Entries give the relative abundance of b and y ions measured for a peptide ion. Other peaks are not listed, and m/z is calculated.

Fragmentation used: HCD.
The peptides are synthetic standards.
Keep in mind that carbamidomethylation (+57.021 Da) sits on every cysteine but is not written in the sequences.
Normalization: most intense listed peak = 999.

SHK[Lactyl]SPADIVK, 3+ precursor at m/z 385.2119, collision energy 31
147.113/999 [y1] 180.136/57 [y3^2] 225.098/318 [b2] 237.650/23 [y4^2] 246.181/321 [y2]
256.627/155 [b4^2] 273.168/22 [y5^2] 321.695/207 [y6^2] 340.672/223 [b6^2] 359.265/133 [y3]
398.185/36 [b7^2] 425.214/288 [b3] 474.292/656 [y4] 512.246/887 [b4] 545.329/517 [y5]
642.382/160 [y6] 680.336/42 [b6] 795.363/109 [b7] 908.447/16 [b8]

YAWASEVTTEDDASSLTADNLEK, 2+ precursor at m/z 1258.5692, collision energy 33
147.113/364 [y1] 235.108/306 [b2] 421.187/999 [b3] 492.224/636 [b4] 503.282/425 [y4]
618.309/506 [y5] 790.394/793 [y7] 990.510/460 [y9] 1378.633/540 [y13]

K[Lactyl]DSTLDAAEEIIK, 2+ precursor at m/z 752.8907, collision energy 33
147.113/324 [y1] 260.197/303 [y2] 316.150/999 [b2] 373.281/140 [y3] 403.182/392 [b3]
502.324/205 [y4] 504.230/66 [b4] 631.366/235 [y5] 702.403/191 [y6] 732.341/53 [b6]
773.440/447 [y7] 874.415/48 [b8] 888.467/711 [y8] 1001.551/528 [y9] 1102.599/201 [y10]
1132.500/67 [b10] 1189.631/704 [y11] 1304.658/364 [y12]

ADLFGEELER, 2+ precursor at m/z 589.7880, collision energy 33
175.119/171 [y1] 187.071/135 [b2] 300.155/179 [b3] 304.162/146 [y2] 417.246/65 [y3]
440.214/32 [y7^2] 447.224/11 [b4] 546.288/125 [y4] 675.331/103 [y5] 732.352/999 [y6]
879.421/716 [y7] 992.505/83 [y8] 1107.532/21 [y9]

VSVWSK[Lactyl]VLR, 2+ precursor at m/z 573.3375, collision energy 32
175.119/198 [y1] 187.108/361 [b2] 288.203/119 [y2] 294.197/3 [y4^2] 337.713/6 [y5^2]
387.271/92 [y3] 430.753/122 [y6^2] 472.255/43 [b4] 480.287/24 [y7^2] 559.287/11 [b5]
587.388/153 [y4] 674.420/837 [y5] 759.404/15 [b6] 858.472/2 [b7] 860.499/999 [y6]
959.567/294 [y7] 971.556/1 [b8] 1046.599/268 [y8]

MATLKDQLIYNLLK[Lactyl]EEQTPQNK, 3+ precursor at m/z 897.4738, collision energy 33
147.113/291 [y1] 195.111/54 [y3^2] 261.156/222 [y2] 389.214/76 [y3] 486.267/999 [y4]
587.315/238 [y5] 715.373/93 [y6] 844.416/249 [y7] 973.458/371 [y8] 1137.602/320 [y18^2]
1173.575/369 [y9] 1286.659/189 [y10] 1676.849/77 [y13]

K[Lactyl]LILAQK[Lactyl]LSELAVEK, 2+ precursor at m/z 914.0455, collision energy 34
147.113/181 [y1] 276.155/183 [y2] 314.207/999 [b2] 375.224/184 [y3] 427.292/899 [b3]
446.261/158 [y4] 540.376/82 [b4] 559.345/144 [y5] 688.388/45 [y6] 739.471/63 [b6]
775.420/248 [y7] 888.504/232 [y8] 1088.620/154 [y9] 1216.678/211 [y10] 1287.715/335 [y11]
1400.800/344 [y12] 1513.884/143 [y13]

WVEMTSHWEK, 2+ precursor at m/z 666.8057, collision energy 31
147.113/611 [y1] 286.155/670 [b2] 415.198/218 [b3] 459.711/95 [y7^2] 462.235/176 [y3]
524.232/45 [y8^2] 546.238/4 [b4] 573.766/18 [y9^2] 593.753/16 [b9^2] 599.294/206 [y4]
686.326/150 [y5] 787.373/257 [y6] 918.414/376 [y7] 1047.456/999 [y8] 1146.525/218 [y9]

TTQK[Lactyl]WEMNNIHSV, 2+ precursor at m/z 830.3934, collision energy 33
203.103/144 [b2] 331.161/122 [b3] 342.177/999 [y3] 455.261/110 [y4] 531.277/481 [b4]
569.304/136 [y5] 603.266/160 [b9^2] 683.347/259 [y6] 814.388/441 [y7] 943.430/415 [y8]
1129.510/728 [y9] 1329.626/311 [y10]

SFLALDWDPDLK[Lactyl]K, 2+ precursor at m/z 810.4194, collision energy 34
147.113/89 [y1] 235.108/745 [b2] 347.229/304 [y2] 348.192/557 [b3] 419.229/186 [b4]
460.313/162 [y3] 532.313/20 [b5] 575.340/32 [y4] 672.393/999 [y5] 693.369/11 [y11^2]
787.420/157 [y6] 833.419/12 [b7] 973.499/186 [y7] 1088.526/288 [y8] 1201.610/191 [y9]
1272.647/186 [y10] 1385.731/34 [y11]